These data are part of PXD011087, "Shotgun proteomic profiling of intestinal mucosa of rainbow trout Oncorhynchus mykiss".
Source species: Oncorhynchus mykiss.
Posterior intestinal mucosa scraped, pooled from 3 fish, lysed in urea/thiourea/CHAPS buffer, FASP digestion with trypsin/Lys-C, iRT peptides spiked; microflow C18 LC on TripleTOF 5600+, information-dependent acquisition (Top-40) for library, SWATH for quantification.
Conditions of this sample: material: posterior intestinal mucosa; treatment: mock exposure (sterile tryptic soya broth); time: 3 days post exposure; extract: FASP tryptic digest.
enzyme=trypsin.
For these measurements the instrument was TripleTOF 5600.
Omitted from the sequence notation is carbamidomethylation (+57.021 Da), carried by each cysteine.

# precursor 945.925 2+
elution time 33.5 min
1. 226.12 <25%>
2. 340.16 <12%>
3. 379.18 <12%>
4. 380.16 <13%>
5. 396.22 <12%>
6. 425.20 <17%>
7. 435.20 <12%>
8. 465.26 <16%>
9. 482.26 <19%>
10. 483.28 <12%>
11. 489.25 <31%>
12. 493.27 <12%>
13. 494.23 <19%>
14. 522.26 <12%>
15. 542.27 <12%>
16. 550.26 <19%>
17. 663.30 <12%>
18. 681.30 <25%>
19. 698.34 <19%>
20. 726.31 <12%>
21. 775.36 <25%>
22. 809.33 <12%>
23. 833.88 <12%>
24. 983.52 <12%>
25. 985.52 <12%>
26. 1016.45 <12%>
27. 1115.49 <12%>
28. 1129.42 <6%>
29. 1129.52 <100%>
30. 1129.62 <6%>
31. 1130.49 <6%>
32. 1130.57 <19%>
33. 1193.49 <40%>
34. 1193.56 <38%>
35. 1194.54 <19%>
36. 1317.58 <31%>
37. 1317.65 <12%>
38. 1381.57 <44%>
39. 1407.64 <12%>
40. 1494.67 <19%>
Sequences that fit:
#1 GPAGNIGM[+15.9949]PGM[+15.9949]TGTQGEAGR, moderate
#2 GPAGNIGMP[+15.9949]GM[+15.9949]TGTQGEAGR, very low
The fragments leave the site open.
Measured neutral mass: 1889.835 Da
Peak assignments for the leading candidate: y5+ at 489.25 | y8+ at 775.36 | y14+ at 1381.57 | y15+ at 1494.67 | b3+ at 226.12 | y14-CH4SO+ at 1317.58 | b5-NH3+ at 380.16 | b7-NH3+ at 550.26